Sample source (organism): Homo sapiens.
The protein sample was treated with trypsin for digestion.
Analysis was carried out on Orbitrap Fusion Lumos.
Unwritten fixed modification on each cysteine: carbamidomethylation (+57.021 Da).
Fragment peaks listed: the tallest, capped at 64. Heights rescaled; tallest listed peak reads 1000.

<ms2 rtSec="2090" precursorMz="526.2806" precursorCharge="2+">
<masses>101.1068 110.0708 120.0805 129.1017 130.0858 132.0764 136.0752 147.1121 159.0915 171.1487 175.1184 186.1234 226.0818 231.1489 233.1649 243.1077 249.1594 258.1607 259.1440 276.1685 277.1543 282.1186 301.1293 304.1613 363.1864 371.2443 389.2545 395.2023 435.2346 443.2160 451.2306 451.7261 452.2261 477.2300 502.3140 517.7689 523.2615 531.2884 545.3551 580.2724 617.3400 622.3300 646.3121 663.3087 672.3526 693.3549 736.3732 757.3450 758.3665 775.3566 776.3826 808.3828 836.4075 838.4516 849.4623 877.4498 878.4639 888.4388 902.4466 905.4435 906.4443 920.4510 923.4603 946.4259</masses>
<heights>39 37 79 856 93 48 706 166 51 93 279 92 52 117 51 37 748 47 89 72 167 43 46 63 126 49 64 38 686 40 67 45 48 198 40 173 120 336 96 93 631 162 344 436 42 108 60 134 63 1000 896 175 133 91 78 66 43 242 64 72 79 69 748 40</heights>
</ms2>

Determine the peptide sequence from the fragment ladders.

Converting the precursor at m/z 526.2806 (2+) to neutral mass gives 1050.547 Da.

The y ladder begins at 19.018 (water plus a proton) and is read from the C-terminus:
y1 147.1121: +128.0943 = K
y3 363.1864: +216.0743 = a gap that may be D + T, or E + S (this step gives no order)
y4 477.2300: +114.0436 = N
y5 663.3087: +186.0787 = W
y6 776.3826: +113.0739 = L/I
y7 923.4603: +147.0777 = F
Gap between the last y ion and the whole peptide (MH+): 128.09 = K

Here is the b series, read from the N-terminus and starting from a proton (1.007):
b2 276.1685: +275.1612 = a gap that may be F + K (this step gives no order)
b3 389.2545: +113.0860 = L/I
b ion 905.4435: +516.1890 = a stretch of undetermined residues
Between the last b ion and the whole peptide (MH+ - H2O): 128.10 = K

Together the steps give KFLWN{216.0743}K, with each open stretch written as its mass. I and L are not distinguished.

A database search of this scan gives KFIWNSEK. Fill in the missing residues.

SE accounts for the 216.0743 gap (calc. 216.075).
Calculated mass 1050.550 Da; observed 1050.547 Da.

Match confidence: 99%
Identified fragments:
| m/z | ion |
|---|---|
| 147.11 | y1 |
| 363.19 | y3 |
| 477.23 | y4 |
| 663.31 | y5 |
| 776.38 | y6 |
| 923.46 | y7 |
| 276.17 | b2 |
| 389.25 | b3 |
| 905.44 | b7 |
| 129.10 | y1-H2O |
| 130.09 | y1-NH3 |
| 906.44 | y7-NH3 |
| 258.16 | b2-H2O |
| 259.14 | b2-NH3 |
| 371.24 | b3-H2O |
| 672.35 | b5-NH3 |
| 101.11 | a1 |
| 877.45 | a7 |
| 517.77 | precursor-NH3(2+) |
| 120.08 | Imm-F |
| 159.09 | Imm-W |